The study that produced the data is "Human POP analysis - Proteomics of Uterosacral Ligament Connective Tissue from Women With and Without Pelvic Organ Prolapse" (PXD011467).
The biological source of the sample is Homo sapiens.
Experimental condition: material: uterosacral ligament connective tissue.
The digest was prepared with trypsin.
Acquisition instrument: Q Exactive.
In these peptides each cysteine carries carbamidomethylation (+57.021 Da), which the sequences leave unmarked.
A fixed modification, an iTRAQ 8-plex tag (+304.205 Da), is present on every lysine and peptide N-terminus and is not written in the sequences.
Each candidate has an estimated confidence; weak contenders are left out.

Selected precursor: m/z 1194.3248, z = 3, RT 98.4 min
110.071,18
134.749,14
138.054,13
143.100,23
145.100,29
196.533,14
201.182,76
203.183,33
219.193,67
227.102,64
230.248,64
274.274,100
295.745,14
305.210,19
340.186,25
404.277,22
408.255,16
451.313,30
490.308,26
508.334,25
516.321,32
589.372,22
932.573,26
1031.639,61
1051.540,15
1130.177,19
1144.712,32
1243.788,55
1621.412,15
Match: VLSTLNVLVTPELLETGVECTASNDLGK, probability 0.90
Calculated mass: 3579.9531 Da; Precursor error: -0.1 ppm; Share of listed intensity explained: 28%; Cleavages seen: 6 of 27; Protein match: Cell surface glycoprotein MUC18 (MCAM, P43121); Species: Homo sapiens; Observed mass: 3579.953 Da; Order not fixed by the main ion series: L2-V7, T10-L26
Fragment annotation:
451.313	y1
508.334	y2
404.277	b1
1031.639	b7
1144.712	b8
1243.788	b9
340.186	PEL internal
305.210	whole tag